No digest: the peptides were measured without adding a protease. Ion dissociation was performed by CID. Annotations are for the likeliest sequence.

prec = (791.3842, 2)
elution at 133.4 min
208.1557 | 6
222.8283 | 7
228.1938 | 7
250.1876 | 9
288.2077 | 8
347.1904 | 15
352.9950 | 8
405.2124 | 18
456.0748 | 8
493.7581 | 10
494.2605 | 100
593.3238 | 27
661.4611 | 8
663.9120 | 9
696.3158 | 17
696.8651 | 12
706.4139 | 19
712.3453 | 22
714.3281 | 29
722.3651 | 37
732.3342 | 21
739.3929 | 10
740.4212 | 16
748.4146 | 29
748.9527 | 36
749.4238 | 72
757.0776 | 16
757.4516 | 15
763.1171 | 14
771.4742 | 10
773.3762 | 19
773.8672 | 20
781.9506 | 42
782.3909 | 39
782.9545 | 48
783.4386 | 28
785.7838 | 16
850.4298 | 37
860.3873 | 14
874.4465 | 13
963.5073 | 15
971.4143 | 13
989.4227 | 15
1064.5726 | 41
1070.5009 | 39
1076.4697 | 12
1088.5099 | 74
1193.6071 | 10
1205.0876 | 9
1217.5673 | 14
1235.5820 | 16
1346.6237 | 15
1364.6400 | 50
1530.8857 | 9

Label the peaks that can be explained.
347.1904 (y3 +EKA), 494.2605 (y4 +F), 593.3238 (y5 +V), 722.3651 (y6 +E), 850.4298 (y7 +Q), 963.5073 (y8 +L), 1064.5726 (y9 +T), 1193.6071 (y10 +E), 712.3453 (y12 2+ +TE), 732.3342 (b7), 860.3873 (b8 +Q), 989.4227 (b9 +E), 1088.5099 (b10 +V), 1235.5820 (b11 +F), 1364.6400 (b12 +E), 714.3281 (b7-H2O), 971.4143 (b9-H2O), 1070.5009 (b10-H2O), 1217.5673 (b11-H2O), 1346.6237 (b12-H2O), 782.3909 (precursor-H2O 2+), 405.2124 (internal-FEK)

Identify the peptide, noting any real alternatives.
SATEETLQEVFEKA (high, 99%)

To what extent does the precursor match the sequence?
The theoretical value, m/z 791.3858, yields a relative error of -2.0 ppm.

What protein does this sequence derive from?
Nucleolin (NCL, P19338), residues 496 to 509.